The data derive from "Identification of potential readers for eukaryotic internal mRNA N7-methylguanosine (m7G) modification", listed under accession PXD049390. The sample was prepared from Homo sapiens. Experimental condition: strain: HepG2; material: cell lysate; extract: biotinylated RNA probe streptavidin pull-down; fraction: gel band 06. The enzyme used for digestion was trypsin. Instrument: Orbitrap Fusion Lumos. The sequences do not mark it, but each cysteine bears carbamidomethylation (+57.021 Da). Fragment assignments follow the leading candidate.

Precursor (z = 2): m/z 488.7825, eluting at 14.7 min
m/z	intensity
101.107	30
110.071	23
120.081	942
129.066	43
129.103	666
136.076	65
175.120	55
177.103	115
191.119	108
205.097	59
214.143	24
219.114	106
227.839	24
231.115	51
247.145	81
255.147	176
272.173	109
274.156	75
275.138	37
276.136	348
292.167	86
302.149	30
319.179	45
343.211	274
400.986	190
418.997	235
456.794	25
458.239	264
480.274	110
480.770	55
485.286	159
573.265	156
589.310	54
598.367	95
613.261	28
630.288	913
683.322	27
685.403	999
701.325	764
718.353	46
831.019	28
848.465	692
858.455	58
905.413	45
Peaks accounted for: 175.120 y1, 272.173 y2, 485.286 y4, 598.367 y5, 685.403 y6, 848.465 y7, 292.167 b2, 255.147 y2-NH3, 274.156 b2-H2O, 275.138 b2-NH3, 101.107 a1, 480.274 parent-NH3²⁺, 136.076 Y immonium
Best hit: KYSIVNPR
Est. probability: 99%
Elemental formula: C44H73N13O12
Intensity explained: 32%
Cleavages seen: 6 of 7
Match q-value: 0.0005
Source protein: TATA box-binding protein-associated factor RNA polymerase I subunit A (TAF1A, Q15573)
Protein's organism: Homo sapiens
Neutral mass: 975.550 Da